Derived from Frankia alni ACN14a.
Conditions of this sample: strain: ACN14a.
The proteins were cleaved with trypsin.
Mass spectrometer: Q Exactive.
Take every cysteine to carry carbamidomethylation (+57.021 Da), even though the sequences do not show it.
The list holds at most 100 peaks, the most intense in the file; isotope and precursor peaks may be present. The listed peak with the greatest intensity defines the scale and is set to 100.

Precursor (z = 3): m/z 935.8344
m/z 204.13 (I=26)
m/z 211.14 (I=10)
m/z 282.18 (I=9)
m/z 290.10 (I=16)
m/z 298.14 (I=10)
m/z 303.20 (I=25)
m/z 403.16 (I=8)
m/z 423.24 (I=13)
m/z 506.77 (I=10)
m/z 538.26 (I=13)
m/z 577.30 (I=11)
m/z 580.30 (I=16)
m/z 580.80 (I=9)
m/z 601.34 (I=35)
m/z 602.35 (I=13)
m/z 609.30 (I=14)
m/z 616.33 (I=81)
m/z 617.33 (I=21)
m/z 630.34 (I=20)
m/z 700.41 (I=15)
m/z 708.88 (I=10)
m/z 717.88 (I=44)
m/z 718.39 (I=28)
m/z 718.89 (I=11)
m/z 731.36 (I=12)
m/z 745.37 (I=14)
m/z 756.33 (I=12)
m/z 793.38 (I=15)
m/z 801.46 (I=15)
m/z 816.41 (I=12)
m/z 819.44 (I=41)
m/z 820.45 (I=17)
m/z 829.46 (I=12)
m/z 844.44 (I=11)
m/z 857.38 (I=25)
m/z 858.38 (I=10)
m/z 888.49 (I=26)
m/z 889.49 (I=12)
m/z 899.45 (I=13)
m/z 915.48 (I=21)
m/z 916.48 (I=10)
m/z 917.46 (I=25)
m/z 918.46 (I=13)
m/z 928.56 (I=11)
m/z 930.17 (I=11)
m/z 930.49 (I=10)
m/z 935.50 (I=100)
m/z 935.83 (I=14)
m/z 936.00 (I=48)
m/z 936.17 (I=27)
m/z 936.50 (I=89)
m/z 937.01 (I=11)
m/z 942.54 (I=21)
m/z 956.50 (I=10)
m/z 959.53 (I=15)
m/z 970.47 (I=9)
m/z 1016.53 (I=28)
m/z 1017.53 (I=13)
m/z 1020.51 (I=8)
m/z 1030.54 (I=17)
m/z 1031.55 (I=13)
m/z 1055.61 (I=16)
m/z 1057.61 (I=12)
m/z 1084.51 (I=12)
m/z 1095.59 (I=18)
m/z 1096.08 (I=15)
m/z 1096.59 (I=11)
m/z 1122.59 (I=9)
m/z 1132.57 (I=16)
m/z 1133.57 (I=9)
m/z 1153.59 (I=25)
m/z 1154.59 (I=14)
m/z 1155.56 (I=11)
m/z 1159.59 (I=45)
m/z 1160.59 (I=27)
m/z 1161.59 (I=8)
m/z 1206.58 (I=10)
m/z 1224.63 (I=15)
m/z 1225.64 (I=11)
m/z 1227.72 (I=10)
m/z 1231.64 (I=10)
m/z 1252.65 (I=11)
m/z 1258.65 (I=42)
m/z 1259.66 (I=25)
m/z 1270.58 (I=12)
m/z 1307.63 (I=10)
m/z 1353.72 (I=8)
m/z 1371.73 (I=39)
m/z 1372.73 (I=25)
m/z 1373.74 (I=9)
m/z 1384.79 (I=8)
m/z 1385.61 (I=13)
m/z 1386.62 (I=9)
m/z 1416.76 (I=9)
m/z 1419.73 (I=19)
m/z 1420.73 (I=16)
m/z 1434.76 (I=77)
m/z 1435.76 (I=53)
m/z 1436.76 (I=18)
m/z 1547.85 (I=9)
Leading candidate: KSTAEIDATLEVIPLAHTALDPTDVGK
Estimated probability: 99%
Mods: none
Chemical formula: C123H205N31O43
Monoisotopic mass: 2804.4808 Da
Precursor error: +0.2 ppm
Intensity explained: 60%
Backbone bonds with an ion: 17 of 26
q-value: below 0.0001
Source protein: Isoamylase (iam, Q0RNW9)
Location: 717-743
Species: Frankia alni
Neutral mass: 2804.481 Da
Residues the ladder does not order: K1-I6, P14-L15, P22-D24, G26-K27
Fragment assignments:
y2 204.13
y3 303.20
y6 616.33
y7 731.36
y8 844.44
y9 915.48
y10 1016.53
y11 1153.59
y11++ 577.30
y12 1224.63
y14 1434.76
y14++ 717.88
y15 1547.85
y17++ 888.49
b6 630.34
b7 745.37
b8 816.41
b9 917.46
b10 1030.54
b11 1159.59
b11++ 580.30
b12 1258.65
b13 1371.73
b21++ 1095.59
y14-H2O 1416.76
y14-H2O++ 708.88
b9-H2O 899.45
b10-H2O++ 506.77
b13-H2O 1353.72
prec+++ 935.83
internal-IP 211.14
internal-PLA 282.18
internal-LAHT 423.24
b11++ isotope 580.80
y6 isotope 617.33
y14++ isotope 718.39
y14++ 2nd isotope 718.89
y9 isotope 916.48
b9 isotope 918.46
prec+++ isotope 936.17
prec+++ 2nd isotope 936.50
y10 isotope 1017.53
b10 isotope 1031.55
y11 isotope 1154.59
b11 isotope 1160.59
b11 2nd isotope 1161.59
y12 isotope 1225.64
b12 isotope 1259.66
b13 isotope 1372.73
b13 2nd isotope 1373.74
y14 isotope 1435.76
y14 2nd isotope 1436.76